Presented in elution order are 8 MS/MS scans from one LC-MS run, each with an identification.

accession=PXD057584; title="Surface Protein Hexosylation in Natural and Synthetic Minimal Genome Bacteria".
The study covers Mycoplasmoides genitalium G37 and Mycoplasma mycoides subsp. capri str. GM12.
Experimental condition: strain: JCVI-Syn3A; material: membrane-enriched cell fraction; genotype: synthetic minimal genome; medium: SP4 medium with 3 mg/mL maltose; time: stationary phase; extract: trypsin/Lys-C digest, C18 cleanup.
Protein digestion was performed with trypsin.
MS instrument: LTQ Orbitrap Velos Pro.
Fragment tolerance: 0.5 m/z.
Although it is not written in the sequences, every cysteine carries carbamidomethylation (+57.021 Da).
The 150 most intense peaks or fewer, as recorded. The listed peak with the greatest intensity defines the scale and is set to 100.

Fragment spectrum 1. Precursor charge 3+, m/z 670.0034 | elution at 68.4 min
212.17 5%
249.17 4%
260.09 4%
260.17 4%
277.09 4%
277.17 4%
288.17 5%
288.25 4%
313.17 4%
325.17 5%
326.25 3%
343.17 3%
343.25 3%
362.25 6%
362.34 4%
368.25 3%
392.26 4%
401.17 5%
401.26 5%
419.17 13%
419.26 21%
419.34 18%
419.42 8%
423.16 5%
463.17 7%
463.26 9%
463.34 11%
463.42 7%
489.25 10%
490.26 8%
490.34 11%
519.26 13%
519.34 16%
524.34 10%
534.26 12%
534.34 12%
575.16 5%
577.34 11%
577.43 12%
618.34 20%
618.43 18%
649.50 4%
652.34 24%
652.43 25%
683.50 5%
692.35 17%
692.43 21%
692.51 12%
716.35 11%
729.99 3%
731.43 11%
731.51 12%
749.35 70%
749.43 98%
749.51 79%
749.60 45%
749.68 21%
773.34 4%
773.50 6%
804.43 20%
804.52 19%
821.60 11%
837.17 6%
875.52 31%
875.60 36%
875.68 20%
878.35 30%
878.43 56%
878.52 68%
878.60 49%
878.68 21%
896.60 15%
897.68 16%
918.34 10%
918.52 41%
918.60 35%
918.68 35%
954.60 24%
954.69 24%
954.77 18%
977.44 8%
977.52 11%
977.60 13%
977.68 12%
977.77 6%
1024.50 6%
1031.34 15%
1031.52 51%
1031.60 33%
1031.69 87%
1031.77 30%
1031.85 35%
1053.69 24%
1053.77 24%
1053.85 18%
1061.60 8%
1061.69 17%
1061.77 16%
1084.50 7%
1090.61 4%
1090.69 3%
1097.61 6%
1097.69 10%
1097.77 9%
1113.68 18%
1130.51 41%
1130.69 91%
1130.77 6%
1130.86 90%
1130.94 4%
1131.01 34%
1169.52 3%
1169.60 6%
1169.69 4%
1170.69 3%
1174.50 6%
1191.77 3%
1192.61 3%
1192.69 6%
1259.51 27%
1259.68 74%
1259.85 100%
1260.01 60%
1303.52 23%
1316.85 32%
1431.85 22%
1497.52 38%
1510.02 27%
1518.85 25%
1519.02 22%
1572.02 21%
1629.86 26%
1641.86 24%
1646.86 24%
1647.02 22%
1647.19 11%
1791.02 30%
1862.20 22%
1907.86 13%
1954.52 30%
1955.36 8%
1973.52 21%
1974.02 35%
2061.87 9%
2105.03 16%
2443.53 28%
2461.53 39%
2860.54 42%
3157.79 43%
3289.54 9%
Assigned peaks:
362.25: y4
419.26: y5 +G
490.34: y6 +A
577.43: y7 +S
692.43: y8 +D
749.43: y9 +G
878.52: y10 +E
977.60: y11 +V
489.25: y11++
1090.61: y12 +L
918.52: b7
1031.69: b8 +L
1130.69: b9 +V
1259.85: b10 +E
1316.85: b11 +G
1431.85: b12 +D
716.35: b12++
1518.85: b13 +S
1646.86: b15 +AG
1791.02: b17 +GS
1862.20: b18 +A
288.17: y3-NH3
401.26: y5-H2O
731.51: y9-H2O
618.43: y13-H2O++
1113.68: b9-NH3
1629.86: b15-NH3
Best candidate: REINELYLVEGDSAGGSAK (99%)
Residues whose order the peaks leave open: R1-Y7, G16-S17

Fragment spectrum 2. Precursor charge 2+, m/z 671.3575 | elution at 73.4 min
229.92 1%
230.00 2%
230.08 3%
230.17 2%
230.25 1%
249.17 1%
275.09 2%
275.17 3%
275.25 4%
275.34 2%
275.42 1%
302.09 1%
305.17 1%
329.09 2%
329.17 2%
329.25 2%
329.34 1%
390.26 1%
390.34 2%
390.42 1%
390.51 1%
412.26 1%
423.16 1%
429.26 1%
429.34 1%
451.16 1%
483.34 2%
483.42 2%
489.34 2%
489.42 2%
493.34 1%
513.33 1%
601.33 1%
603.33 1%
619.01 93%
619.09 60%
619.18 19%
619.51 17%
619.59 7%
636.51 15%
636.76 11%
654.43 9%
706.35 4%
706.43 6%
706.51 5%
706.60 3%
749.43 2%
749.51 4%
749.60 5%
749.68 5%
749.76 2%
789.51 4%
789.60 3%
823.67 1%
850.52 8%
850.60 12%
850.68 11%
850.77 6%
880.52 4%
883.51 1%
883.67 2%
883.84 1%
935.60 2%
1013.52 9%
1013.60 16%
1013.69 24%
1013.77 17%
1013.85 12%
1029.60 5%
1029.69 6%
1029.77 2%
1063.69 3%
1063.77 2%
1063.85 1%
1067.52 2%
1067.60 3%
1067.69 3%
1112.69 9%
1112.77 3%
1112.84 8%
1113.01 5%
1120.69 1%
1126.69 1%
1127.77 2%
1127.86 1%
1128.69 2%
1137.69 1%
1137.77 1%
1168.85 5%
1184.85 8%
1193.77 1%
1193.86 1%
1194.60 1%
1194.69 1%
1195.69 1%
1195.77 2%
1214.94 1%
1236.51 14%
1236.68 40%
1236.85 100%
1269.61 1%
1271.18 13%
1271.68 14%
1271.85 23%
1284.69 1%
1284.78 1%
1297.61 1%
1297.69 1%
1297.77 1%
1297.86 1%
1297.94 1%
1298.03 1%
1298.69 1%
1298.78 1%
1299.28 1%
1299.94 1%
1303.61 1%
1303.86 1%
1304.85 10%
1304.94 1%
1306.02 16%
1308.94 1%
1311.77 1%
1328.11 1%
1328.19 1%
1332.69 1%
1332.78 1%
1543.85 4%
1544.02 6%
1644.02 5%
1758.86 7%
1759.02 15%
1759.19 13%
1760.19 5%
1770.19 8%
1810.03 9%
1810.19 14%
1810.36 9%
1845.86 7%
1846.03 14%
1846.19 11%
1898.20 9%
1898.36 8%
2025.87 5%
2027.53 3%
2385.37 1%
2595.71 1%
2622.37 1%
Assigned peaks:
275.25: y2 +KK
489.42: y4 +VD
749.60: y6 +FL
850.60: y7 +T
1013.69: y8 +Y
1112.69: y9 +V
230.08: b2 +DN
329.17: b3 +V
1067.60: b9
935.60: b8-NH3
Best candidate: DNVYTFLVDKK (85%)
Residues whose order the peaks leave open: D1-N2, F6-L7, V8-D9

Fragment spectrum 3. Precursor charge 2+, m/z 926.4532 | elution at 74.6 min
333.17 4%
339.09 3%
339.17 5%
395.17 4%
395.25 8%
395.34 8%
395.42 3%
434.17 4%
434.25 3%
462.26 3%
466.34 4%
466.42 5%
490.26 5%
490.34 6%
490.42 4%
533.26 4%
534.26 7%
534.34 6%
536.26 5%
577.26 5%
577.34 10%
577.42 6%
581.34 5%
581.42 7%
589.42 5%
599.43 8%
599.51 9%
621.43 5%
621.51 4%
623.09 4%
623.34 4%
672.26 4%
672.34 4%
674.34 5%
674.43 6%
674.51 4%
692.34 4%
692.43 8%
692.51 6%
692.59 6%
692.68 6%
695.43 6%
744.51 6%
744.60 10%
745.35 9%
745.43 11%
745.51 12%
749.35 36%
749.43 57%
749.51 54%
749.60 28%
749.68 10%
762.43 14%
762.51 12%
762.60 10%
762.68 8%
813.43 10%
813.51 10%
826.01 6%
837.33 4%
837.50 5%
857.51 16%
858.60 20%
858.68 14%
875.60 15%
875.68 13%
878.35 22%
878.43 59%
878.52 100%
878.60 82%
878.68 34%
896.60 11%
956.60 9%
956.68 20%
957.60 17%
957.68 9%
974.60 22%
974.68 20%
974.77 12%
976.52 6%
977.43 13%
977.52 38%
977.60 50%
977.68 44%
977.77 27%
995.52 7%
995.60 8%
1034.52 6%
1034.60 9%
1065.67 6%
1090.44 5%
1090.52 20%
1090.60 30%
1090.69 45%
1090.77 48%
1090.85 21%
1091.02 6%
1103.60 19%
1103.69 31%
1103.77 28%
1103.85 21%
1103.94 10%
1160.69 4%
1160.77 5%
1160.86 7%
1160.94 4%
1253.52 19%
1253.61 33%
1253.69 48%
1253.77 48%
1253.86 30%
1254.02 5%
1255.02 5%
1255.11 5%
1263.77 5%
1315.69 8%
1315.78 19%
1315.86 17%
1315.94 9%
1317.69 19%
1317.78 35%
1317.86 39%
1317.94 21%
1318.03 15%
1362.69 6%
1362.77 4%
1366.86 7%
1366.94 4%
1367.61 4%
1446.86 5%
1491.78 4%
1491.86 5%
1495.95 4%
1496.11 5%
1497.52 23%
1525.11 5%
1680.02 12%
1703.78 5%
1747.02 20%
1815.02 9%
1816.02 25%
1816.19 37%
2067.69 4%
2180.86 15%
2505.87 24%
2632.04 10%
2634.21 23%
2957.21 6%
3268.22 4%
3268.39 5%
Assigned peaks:
490.34: y6
577.34: y7 +S
692.43: y8 +D
749.43: y9 +G
878.52: y10 +E
977.60: y11 +V
1090.77: y12 +L
1253.77: y13 +Y
1366.86: y14 +L
1495.95: y15 +E
599.51: b5
762.43: b6 +Y
875.60: b7 +L
974.60: b8 +V
1103.69: b9 +E
1160.86: b10 +G
1362.69: b12 +DS
674.43: y8-H2O
339.17: b3-H2O
581.42: b5-H2O
744.60: b6-H2O
745.51: b6-NH3
857.51: b7-H2O
858.60: b7-NH3
956.68: b8-H2O
Best candidate: EINELYLVEGDSAGGSAK (90%)
Residues whose order the peaks leave open: E1-N3, A13-K18

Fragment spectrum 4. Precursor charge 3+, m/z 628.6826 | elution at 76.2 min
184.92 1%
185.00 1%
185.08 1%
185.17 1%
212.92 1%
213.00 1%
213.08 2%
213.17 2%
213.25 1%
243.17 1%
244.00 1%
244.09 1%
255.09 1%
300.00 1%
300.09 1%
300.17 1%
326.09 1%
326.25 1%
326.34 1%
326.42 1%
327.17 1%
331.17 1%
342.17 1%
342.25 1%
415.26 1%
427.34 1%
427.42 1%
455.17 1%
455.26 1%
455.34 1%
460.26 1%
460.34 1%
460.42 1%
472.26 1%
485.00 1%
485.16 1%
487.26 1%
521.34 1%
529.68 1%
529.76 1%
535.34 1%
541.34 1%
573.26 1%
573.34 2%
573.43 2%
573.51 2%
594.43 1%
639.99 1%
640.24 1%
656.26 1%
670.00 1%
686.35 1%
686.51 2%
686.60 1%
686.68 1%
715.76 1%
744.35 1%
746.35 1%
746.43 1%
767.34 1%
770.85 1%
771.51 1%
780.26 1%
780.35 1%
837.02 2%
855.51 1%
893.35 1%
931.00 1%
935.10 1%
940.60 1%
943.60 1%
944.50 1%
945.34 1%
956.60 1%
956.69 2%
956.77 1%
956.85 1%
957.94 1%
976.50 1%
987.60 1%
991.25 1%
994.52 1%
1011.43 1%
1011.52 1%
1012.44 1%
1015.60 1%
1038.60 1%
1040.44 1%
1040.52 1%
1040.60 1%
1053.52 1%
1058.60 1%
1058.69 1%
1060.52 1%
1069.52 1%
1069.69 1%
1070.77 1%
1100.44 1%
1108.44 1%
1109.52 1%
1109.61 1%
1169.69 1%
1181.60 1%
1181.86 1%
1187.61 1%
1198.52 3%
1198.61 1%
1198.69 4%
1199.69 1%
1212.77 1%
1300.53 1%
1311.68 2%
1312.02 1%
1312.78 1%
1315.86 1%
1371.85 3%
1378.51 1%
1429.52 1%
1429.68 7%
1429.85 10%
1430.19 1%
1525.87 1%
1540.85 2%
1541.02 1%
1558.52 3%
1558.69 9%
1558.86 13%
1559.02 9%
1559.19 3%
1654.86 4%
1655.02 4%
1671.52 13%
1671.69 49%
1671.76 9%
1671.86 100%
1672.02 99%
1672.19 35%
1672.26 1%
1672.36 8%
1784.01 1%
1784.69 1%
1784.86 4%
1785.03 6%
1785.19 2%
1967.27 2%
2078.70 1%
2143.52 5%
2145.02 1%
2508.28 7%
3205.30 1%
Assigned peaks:
1558.86: y14
1671.86: y15 +I
1785.03: y16 +I
213.08: b2 +VI
1198.69: b11
1540.85: y14-H2O
1654.86: y15-NH3
1199.69: b11 13C
Best candidate: VIISKDKTTVINGACHK (85%)
Residues whose order the peaks leave open: S4-I11, N12-K17

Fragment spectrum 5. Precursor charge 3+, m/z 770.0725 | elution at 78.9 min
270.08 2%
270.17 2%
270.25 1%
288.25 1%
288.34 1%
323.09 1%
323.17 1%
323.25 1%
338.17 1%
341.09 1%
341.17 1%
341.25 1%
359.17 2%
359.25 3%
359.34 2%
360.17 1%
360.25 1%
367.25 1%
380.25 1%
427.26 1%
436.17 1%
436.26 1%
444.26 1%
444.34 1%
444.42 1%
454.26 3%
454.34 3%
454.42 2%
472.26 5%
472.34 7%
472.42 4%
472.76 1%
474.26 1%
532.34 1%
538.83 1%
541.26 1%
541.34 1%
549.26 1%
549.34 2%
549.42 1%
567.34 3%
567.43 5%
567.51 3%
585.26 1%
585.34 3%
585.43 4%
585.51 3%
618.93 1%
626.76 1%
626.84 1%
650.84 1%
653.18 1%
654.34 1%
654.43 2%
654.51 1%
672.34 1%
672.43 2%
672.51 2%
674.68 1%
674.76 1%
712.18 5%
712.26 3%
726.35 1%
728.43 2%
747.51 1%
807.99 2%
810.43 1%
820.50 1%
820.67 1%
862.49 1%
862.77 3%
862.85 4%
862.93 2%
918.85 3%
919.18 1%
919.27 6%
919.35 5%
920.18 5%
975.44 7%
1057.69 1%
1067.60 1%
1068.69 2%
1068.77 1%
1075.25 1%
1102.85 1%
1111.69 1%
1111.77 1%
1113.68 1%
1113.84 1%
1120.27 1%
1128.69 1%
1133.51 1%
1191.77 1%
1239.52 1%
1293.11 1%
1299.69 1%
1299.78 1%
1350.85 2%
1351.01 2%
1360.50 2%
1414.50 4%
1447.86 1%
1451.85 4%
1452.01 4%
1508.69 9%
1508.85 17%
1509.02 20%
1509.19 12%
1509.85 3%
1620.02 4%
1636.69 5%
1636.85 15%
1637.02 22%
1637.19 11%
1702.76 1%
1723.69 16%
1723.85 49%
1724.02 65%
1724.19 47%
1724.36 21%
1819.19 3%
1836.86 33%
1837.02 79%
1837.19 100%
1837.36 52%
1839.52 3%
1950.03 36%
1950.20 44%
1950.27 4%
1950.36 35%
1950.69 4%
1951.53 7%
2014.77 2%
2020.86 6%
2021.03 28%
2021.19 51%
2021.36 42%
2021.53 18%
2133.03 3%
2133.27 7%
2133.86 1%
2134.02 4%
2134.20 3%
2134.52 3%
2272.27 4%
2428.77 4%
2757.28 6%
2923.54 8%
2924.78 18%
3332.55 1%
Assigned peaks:
1451.85: y13
1509.02: y14 +G
1637.02: y15 +Q
1724.02: y16 +S
862.85: y16++
1837.19: y17 +I
919.27: y17++
1950.20: y18 +I
2021.19: y19 +A
2134.52: y20 +I
712.26: y20+++
472.34: b5
1620.02: b16
1819.19: y17-H2O
270.17: b3-H2O
454.34: b5-H2O
567.43: b6-H2O
Best candidate: SSIAIISQGTVANFTESKPETK (99%)
Residues whose order the peaks leave open: T10-E16, S17-K22

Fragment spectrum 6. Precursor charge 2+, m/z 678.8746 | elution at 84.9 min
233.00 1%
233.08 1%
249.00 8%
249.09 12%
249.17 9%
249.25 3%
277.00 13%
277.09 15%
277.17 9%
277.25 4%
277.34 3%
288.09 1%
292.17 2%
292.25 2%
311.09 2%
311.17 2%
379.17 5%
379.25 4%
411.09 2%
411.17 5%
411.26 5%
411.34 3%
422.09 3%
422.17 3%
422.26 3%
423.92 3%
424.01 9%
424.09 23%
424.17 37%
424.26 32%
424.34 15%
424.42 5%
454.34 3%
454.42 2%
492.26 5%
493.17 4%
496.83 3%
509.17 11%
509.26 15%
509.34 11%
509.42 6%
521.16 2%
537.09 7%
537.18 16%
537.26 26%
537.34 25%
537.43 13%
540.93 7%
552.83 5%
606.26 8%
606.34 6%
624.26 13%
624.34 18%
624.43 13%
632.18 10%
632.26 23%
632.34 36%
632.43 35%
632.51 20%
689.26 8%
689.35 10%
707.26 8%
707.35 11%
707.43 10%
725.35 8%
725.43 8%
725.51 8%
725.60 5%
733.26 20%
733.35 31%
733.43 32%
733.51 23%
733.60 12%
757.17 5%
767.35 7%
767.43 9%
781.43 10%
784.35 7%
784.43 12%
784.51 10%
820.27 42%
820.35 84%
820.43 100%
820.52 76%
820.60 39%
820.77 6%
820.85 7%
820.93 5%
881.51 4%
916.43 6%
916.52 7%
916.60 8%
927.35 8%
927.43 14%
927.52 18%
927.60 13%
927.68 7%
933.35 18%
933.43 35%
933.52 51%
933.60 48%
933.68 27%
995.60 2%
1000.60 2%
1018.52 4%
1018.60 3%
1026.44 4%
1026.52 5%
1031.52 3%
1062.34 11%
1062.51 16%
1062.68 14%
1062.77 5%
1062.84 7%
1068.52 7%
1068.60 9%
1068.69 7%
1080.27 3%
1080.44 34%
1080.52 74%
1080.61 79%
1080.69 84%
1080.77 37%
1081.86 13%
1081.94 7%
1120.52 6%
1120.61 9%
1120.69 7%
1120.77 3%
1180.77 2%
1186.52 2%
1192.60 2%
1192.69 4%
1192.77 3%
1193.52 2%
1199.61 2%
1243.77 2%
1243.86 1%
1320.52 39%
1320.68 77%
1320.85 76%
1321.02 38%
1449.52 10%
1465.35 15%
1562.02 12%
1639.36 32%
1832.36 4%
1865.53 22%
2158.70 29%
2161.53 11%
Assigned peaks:
422.17: y4
632.34: y6 +PL
733.43: y7 +T
820.43: y8 +S
933.52: y9 +L
1080.69: y10 +F
540.93: y10++
277.09: b2 +LY
424.17: b3 +F
537.26: b4 +L
624.34: b5 +S
725.43: b6 +T
916.60: y9-NH3
1062.51: y10-H2O
606.26: b5-H2O
707.35: b6-H2O
1018.52: b9-H2O
1192.69: b11-H2O
249.09: a2
509.26: a4
Best candidate: LYFLSTPLTSSK (90%)
Residues whose order the peaks leave open: L1-Y2, P7-L8, T9-K12

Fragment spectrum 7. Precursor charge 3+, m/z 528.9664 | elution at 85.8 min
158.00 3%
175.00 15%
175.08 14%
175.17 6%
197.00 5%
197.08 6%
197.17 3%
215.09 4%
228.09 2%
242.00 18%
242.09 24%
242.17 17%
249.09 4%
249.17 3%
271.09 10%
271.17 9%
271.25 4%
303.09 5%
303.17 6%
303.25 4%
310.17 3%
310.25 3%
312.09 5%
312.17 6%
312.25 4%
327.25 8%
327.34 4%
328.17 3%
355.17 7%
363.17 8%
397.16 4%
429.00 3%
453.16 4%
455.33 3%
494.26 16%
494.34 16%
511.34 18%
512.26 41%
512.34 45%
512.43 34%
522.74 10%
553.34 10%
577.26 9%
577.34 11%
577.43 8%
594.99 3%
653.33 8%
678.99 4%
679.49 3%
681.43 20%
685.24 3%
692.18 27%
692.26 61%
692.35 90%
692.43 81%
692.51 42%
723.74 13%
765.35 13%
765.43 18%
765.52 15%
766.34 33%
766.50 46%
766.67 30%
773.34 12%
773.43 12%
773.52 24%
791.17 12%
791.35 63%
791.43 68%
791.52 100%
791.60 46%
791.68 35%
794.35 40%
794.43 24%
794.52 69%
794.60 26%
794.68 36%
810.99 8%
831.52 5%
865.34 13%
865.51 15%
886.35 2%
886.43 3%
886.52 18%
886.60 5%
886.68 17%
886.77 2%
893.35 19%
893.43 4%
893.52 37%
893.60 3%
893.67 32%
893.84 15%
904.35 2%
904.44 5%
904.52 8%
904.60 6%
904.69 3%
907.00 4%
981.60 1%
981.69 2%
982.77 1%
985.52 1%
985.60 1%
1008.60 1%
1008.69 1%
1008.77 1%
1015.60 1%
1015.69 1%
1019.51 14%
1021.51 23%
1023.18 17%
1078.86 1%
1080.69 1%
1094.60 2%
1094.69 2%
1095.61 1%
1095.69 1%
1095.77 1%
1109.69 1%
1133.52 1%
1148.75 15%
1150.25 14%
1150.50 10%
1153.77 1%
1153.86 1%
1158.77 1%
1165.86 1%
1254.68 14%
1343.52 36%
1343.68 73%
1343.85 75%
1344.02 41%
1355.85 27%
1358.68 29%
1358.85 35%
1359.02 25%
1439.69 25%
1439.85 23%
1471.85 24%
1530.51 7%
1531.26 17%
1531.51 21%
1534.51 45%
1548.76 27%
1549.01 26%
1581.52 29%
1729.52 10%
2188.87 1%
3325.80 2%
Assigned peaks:
363.17: y3 +TDK
577.34: y5 +TL
692.35: y6 +D
791.52: y7 +V
904.52: y8 +I
453.16: y8++
1343.85: y12
1471.85: y13 +K
242.09: b2 +LK
553.34: b5 +PVD
681.43: b6 +Q
794.52: b7 +I
893.52: b8 +V
1008.69: b9 +D
1109.69: b10 +T
773.52: y7-H2O
886.52: y8-H2O
653.33: b12-H2O++ or a6
Best candidate: LKPVDQIVDTLTDK (99%)
Residues whose order the peaks leave open: P3-D5, T12-K14

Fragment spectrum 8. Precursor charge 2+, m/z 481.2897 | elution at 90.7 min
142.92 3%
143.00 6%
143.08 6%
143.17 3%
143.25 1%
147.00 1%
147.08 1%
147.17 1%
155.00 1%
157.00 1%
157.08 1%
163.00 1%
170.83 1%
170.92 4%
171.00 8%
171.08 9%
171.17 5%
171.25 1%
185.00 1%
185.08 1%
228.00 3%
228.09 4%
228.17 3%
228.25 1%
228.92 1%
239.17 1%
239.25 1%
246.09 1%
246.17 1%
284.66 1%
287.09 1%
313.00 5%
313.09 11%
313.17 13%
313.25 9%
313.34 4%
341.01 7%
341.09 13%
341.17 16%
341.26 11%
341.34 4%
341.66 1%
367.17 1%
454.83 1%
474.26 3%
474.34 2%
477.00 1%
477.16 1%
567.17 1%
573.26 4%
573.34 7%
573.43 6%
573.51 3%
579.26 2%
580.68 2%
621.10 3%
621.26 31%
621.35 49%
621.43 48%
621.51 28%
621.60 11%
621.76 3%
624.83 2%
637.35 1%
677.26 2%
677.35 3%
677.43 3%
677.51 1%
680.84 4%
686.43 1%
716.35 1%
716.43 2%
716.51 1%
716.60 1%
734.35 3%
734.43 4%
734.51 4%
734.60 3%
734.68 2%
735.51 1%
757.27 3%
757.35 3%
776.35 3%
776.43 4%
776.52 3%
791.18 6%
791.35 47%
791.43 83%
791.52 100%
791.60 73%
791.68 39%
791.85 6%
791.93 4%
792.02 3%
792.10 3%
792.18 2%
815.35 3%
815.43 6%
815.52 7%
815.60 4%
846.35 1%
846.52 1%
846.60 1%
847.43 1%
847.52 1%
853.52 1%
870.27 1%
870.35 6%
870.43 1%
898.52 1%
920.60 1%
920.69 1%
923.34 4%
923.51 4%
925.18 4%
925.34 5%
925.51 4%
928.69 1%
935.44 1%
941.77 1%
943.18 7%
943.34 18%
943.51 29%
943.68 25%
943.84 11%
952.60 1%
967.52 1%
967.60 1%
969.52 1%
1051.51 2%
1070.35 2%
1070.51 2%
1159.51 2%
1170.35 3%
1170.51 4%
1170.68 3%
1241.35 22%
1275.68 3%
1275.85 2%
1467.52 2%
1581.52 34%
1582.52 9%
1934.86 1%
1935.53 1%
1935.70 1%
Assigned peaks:
474.26: y4
621.35: y5 +F
734.51: y6 +I
791.52: y7 +G
171.08: b2 +GI
341.17: b4 +GI
815.52: b8
143.08: a2
313.17: a4
Best candidate: GIGIFDIVK (90%)
Residues whose order the peaks leave open: G1-I2, D6-V8